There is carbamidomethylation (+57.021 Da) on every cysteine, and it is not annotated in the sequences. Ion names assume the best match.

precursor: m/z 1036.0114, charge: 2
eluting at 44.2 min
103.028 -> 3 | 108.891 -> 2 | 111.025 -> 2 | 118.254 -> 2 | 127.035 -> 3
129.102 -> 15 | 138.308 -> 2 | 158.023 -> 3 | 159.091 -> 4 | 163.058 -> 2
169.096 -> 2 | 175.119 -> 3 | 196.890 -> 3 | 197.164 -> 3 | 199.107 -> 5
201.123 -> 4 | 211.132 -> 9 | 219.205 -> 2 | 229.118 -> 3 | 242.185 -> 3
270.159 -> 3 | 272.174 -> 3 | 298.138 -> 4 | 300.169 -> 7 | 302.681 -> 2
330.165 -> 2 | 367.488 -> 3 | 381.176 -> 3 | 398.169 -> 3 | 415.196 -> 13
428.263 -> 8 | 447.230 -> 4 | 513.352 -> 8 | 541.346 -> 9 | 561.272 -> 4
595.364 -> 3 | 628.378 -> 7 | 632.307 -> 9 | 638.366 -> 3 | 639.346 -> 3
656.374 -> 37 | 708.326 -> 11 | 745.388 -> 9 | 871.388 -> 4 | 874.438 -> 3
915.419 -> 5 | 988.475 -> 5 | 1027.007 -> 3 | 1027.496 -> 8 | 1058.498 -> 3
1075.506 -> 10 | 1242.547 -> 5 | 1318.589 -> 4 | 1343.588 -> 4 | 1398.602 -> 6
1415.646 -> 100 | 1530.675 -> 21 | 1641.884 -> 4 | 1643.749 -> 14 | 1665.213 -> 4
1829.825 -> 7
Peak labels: {"175.12": "y_1", "447.23": "y_4", "561.27": "y_5", "632.31": "y_6", "745.39": "y_7", "874.44": "y_8", "988.48": "y_9", "1075.51": "y_10", "1318.59": "y_12", "1415.65": "y_13", "708.33": "y_13++", "1530.68": "y_14", "1643.75": "y_15", "1829.83": "y_16", "915.42": "y_16++", "242.19": "b_2", "428.26": "b_3", "541.35": "b_4", "656.37": "b_5", "638.37": "b_5-H2O", "639.35": "b_5-NH3", "513.35": "a_4", "628.38": "a_5", "1027.01": "precursor-H2O++", "1027.50": "precursor-NH3++", "201.12": "int LD-CO", "229.12": "int LD", "272.17": "int IW-CO", "300.17": "int IW", "415.20": "int WLD", "159.09": "immonium W"}
Possible peptides:
  KIWLDPNESNEIANANSR (confidence 99%)
Modifications: none; Molecular formula: C88H139N27O31; Mass error: -2.3 ppm; Cleavages seen: 13 of 17; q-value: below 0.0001; Precursor neutral mass: 2070.008 Da; Order not fixed by the main ion series: K1-I2, N7-E8, A15-S17

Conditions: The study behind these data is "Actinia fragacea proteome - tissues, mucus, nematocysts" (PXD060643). Source species: Actinia fragacea. The sample: material: nematocysts; extract: SDT buffer protein extract, trypsin digest. Proteolysis was carried out with trypsin. The mass spectrometer used for acquisition was Q Exactive HF.